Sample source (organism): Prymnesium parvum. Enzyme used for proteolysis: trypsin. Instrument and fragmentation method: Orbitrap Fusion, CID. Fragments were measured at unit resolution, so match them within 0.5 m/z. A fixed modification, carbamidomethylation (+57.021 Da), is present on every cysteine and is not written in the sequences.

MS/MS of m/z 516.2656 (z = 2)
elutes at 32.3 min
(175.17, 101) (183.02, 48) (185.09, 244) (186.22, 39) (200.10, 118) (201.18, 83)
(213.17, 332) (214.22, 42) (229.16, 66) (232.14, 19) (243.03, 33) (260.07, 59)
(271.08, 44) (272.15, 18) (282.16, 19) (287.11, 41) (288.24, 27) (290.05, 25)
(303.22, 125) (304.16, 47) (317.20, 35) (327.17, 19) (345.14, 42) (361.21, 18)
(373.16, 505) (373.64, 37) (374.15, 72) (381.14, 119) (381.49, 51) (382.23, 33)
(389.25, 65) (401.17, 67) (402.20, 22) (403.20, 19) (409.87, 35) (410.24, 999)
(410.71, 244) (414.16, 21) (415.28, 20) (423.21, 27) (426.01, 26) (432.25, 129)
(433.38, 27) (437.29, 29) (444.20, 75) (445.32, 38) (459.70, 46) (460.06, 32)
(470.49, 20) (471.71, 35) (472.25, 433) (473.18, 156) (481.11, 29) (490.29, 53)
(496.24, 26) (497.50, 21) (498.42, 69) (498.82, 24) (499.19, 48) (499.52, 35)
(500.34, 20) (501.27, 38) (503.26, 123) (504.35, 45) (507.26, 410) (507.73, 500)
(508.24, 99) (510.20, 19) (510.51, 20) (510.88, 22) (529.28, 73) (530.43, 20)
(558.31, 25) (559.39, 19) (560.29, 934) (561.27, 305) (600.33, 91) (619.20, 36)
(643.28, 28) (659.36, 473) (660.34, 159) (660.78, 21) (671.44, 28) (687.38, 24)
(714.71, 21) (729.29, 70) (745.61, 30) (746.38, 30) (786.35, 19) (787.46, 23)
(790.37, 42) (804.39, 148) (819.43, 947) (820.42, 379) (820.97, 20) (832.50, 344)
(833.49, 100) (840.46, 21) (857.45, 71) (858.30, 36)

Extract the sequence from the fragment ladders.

Neutral mass 1030.517 Da (precursor m/z 516.2656, 2+).

In the y series, reading runs from the C-terminus and begins at water plus a proton (19.018):
y1 175.17: +156.15 = R
y2 303.22: +128.05 = K/Q
y3 432.25: +129.03 = E
y4 503.26: +71.01 = A
y5 560.29: +57.03 = G
y6 659.36: +99.07 = V
y7 819.43: +160.07 = C(+57.02)
MH+ - last y ion: 212.09 = a gap, perhaps D + P, or L/I + V

Beginning at a proton (1.007), read the b ions from the N-terminus:
b2 213.17: +212.16 = a gap, perhaps D + P, or L/I + V
b3 373.16: +159.99 = C(+57.02)
b4 472.25: +99.09 = V
b5 529.28: +57.03 = G
b6 600.33: +71.05 = A
b7 729.29: +128.96 = E
b8 857.45: +128.16 = K/Q
(MH+ - H2O) less the final b ion: 156.06 = R

Putting the steps together: [212.16]CVGAE(K/Q)R. This is not a full sequence.

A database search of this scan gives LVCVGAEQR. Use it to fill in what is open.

212.16: LV, 212.152 by calculation
Calculated mass 1030.523 Da; observed 1030.517 Da.

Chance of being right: 99%
Assignments:
m/z 175.17: y1+
m/z 303.22: y2+
m/z 432.25: y3+
m/z 503.26: y4+
m/z 560.29: y5+
m/z 659.36: y6+
m/z 819.43: y7+
m/z 410.24: y7++
m/z 213.17: b2+
m/z 373.16: b3+
m/z 472.25: b4+
m/z 529.28: b5+
m/z 600.33: b6+
m/z 729.29: b7+
m/z 857.45: b8+
m/z 840.46: b8-NH3+
m/z 185.09: a2+
m/z 345.14: a3+
m/z 507.73: precursor-H2O++
m/z 433.38: y3+ 13C
m/z 473.18: b4+ 13C
m/z 504.35: y4+ 13C
m/z 530.43: b5+ 13C
m/z 561.27: y5+ 13C
m/z 660.34: y6+ 13C
m/z 820.42: y7+ 13C
m/z 858.30: b8+ 13C